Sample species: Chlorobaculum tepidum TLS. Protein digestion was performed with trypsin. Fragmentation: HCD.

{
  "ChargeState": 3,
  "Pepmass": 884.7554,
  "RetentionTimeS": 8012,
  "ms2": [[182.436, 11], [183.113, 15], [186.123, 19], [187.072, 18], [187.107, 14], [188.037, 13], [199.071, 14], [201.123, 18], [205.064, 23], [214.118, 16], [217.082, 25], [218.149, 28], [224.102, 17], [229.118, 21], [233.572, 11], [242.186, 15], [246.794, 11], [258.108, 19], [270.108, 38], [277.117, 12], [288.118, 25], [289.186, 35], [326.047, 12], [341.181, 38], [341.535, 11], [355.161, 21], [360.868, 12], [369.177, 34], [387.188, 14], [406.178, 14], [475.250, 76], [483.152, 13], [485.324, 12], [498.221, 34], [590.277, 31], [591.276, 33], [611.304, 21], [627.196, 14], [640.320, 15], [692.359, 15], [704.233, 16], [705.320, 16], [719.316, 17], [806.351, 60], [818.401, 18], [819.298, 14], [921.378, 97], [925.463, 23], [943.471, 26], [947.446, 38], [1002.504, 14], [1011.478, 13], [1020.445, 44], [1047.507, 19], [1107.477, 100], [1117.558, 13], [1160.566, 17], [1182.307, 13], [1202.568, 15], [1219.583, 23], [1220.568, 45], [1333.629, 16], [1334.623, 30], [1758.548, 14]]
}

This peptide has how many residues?
25 residues.

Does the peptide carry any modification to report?
No, none to report.

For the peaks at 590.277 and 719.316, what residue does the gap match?
The match is glutamate (E): gap 129.039, residue mass 129.043.

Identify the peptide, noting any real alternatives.
ESAVELKGEFENVLSVDSEDGEAAK
Estimated confidence: 99%

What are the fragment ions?
218.149,y2
289.186,y3
475.250,y5
590.277,y6
719.316,y7
806.351,y8
921.378,y9
1020.445,y10
1107.477,y11
1220.568,y12
217.082,b2
288.118,b3
387.188,b4
943.471,b9
1219.583,b11
1333.629,b12
201.123,y2-NH3
199.071,b2-H2O
270.108,b3-H2O
369.177,b4-H2O
498.221,b5-H2O
611.304,b6-H2O
925.463,b9-H2O
186.123,int KG
187.072,int GE
187.107,int SV
214.118,int NV
229.118,int VE
242.186,int LK
258.108,int GEA
277.117,int EF

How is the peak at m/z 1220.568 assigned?
The annotation at m/z 1220.568 is y12, which stands for the last 12 residues (LSVDSEDGEAAK), charge 1+.

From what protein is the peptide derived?
Translation initiation factor IF-2 (infB, Q8KFT1), residues 228 to 252.